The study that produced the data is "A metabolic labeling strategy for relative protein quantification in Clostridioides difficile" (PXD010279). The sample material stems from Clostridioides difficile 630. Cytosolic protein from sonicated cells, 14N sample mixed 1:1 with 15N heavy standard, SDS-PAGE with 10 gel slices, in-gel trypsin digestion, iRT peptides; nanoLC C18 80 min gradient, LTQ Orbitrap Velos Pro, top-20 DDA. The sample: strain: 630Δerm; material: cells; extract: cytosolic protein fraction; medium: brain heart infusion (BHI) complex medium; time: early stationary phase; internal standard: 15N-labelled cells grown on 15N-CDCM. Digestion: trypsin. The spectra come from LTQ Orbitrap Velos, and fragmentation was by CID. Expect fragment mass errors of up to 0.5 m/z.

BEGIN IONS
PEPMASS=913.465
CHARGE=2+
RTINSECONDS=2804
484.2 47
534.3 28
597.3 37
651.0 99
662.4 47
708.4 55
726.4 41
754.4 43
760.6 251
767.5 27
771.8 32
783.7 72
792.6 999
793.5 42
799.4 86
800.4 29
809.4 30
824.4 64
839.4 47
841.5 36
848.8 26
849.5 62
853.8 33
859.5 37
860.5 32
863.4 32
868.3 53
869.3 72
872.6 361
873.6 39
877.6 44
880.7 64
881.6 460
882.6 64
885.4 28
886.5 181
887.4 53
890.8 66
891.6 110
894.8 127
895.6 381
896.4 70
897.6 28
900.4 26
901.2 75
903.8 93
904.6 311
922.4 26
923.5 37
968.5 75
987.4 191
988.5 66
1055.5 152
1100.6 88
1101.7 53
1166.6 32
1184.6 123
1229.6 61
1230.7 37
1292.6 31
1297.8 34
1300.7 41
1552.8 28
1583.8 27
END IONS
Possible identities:
1) EIPADAEITSHQLM[+15.9949]VR, fairly confident, 90%
Modified residues: oxidation on M14
Calculated mass: 1824.9040 Da
Matched intensity: 44%
Bonds covered: 10 of 15
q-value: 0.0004
Source protein: Proline--tRNA ligase 1 (proS1, Q18CD2)
Protein positions: 13-28
Species: Clostridioides difficile
Observed mass: 1824.915 Da
Labelled peaks: 534.3 [y4], 662.4 [y5 +Q], 799.4 [y6 +H], 886.5 [y7 +S], 987.4 [y8 +T], 1100.6 [y9 +I], 1229.6 [y10 +E], 1300.7 [y11 +A], 651.0 [y11++], 1583.8 [y14 +PAD], 792.6 [y14++], 597.3 [b6], 726.4 [b7 +E], 839.4 [b8 +I], 1292.6 [b12], 1552.8 [b14 +LM[+15.9949]], 869.3 [y7-NH3], 922.4 [b9-H2O], 904.6 [parent-H2O++], 800.4 [y6 M+1], 887.4 [y7 M+1], 988.5 [y8 M+1], 1101.7 [y9 M+1], 1230.7 [y10 M+1]